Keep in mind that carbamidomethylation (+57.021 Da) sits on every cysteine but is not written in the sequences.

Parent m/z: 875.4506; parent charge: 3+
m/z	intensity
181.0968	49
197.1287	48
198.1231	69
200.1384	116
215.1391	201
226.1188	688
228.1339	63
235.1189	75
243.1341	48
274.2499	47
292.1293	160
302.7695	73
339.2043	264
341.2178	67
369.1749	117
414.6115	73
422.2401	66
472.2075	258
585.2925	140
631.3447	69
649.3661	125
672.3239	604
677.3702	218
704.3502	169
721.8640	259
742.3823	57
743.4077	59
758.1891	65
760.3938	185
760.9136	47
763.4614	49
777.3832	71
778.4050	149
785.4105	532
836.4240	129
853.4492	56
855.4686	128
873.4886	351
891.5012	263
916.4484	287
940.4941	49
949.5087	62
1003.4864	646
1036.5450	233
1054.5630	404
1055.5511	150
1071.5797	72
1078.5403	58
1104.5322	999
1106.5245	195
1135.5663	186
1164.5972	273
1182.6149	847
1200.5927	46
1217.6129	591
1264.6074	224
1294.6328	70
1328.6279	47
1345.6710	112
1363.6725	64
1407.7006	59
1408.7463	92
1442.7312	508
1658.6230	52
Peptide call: ELSPHLTIYQPQLTSMLSICHR, 0.99
Chemical formula: C115H186N32O34S2
Monoisotopic mass: 2623.3251 Da
Cleavages seen: 15 of 21
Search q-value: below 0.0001
Protein's organism: Drosophila melanogaster
Fragment annotation: 1104.5322 = y9, 1182.6149 = b10, 226.1188 = internal QP, 1003.4864 = y8, 672.3239 = y5, 1217.6129 = y10, 785.4105 = y6, 1442.7312 = y12, 1054.5630 = b9, 873.4886 = b8-H2O, 916.4484 = y7, 1164.5972 = b10-H2O, 339.2043 = internal PQL, 891.5012 = b8, 721.8640 = y12^2, 472.2075 = y3, 1036.5450 = b9-H2O, 677.3702 = b6, 215.1391 = a2, 760.3938 = b7-H2O, 292.1293 = internal YQ, 778.4050 = b7, 585.2925 = y4, 649.3661 = a6, 1345.6710 = y11, 235.1189 = internal PH, 777.3832 = y13-NH3^2, 198.1231 = internal QP-CO, 243.1341 = b2, 1328.6279 = y11-NH3, 760.9136 = b13^2, 1200.5927 = y10-NH3

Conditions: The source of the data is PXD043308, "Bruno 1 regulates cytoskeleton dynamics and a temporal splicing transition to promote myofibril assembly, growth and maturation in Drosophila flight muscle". Organism of origin: Drosophila melanogaster. Sample details: material: flight muscle. Proteins were proteolysed with trypsin. Fragmentation by HCD; spectra measured on Q Exactive HF.